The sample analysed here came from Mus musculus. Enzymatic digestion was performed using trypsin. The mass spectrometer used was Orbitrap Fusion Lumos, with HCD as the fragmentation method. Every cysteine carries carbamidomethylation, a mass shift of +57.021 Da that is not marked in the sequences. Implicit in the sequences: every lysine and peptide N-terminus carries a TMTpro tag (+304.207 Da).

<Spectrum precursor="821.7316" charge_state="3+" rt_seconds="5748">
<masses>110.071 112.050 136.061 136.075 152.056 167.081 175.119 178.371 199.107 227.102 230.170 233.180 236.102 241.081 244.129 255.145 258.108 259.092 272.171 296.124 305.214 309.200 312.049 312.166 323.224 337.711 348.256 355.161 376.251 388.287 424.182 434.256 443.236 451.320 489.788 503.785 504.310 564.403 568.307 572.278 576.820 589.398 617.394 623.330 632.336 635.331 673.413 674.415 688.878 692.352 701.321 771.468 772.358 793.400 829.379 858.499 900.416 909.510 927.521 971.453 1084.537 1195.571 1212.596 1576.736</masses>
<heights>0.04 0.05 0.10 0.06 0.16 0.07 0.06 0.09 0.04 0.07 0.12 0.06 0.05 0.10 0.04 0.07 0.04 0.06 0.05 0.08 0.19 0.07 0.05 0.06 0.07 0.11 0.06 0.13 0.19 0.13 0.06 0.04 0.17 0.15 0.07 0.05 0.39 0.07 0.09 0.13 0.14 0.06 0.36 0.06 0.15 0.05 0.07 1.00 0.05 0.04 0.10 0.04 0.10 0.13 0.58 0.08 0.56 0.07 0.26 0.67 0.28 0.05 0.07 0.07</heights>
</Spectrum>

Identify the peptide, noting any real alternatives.
AQLGPSS(ph)PEQLAAGAEEGGGPR
Probability: 98%
Also possible: none close

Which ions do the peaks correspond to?
175.119 y1, 272.171 y2, 443.236 y5, 572.278 y6, 701.321 y7, 772.358 y8, 829.379 y9, 900.416 y10, 971.453 y11, 1084.537 y12, 1212.596 y13, 376.251 b1, 504.310 b2, 617.394 b3, 674.415 b4, 771.468 b5, 858.499 b6, 255.145 y2-NH3, 312.166 y3-NH3, 1195.571 y13-NH3, 927.521 b7-H3PO4, 348.256 a1, 589.398 a3, 199.107 internal PE-CO, 227.102 internal PE, 241.081 internal EE-H2O, 258.108 internal EQ, 259.092 internal EE, 355.161 internal PEQ, 305.214 whole tag

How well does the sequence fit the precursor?
Error in ppm: -1.4 (calculated m/z 821.7327).

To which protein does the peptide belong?
Transcriptional regulator protein Pur-beta (Purb, O35295), residues 107 to 128.

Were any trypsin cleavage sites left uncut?
No, none.